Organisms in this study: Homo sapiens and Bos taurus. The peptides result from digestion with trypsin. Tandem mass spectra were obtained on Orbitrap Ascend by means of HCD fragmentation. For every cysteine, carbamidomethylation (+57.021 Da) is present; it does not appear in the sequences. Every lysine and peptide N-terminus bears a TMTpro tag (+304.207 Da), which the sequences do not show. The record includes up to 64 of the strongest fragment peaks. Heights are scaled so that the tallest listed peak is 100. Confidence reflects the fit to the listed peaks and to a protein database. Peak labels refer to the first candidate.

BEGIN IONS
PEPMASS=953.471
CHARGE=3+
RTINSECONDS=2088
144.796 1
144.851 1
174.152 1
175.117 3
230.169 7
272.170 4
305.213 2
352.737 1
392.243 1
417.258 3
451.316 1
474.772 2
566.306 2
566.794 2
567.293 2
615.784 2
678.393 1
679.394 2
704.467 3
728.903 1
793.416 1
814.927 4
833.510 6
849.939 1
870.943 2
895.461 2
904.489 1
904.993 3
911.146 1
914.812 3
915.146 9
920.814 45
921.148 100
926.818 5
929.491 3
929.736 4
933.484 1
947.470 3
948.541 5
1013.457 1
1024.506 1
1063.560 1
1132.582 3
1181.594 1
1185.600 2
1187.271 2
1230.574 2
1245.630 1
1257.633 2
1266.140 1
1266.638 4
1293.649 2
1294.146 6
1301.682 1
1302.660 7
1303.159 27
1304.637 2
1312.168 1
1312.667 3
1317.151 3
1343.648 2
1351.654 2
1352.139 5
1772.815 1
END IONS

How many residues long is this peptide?
17 amino acid residues.

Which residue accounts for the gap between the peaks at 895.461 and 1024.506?
The two peaks differ by 129.045; this matches glutamate (E), residue mass 129.043.

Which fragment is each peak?
175.117: y1, 272.170: y2, 305.213: whole tag, 352.737: y3^2, 392.243: b1, 417.258: y4^2, 474.772: y5^2, 566.306: b3, 566.794: y7-H3PO4^2, 567.293: y7-H3PO4^2 M+1, 615.784: y7^2, 679.394: b4, 704.467: y3, 728.903: b8^2, 814.927: b10^2, 833.510: y4, 895.461: b6, 920.814: parent-H3PO4^3, 921.148: parent-H3PO4^3 M+1, 933.484: y11-H3PO4^2, 947.470: parent-H2O^3, 948.541: y5, 1013.457: b13^2, 1024.506: b7, 1063.560: y6, 1132.582: y7-H3PO4, 1230.574: y7, 1293.649: b16-H3PO4^2, 1304.637: y9-H3PO4

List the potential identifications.
SSSISEEKGDS[Phospho]DDEKPR [99%]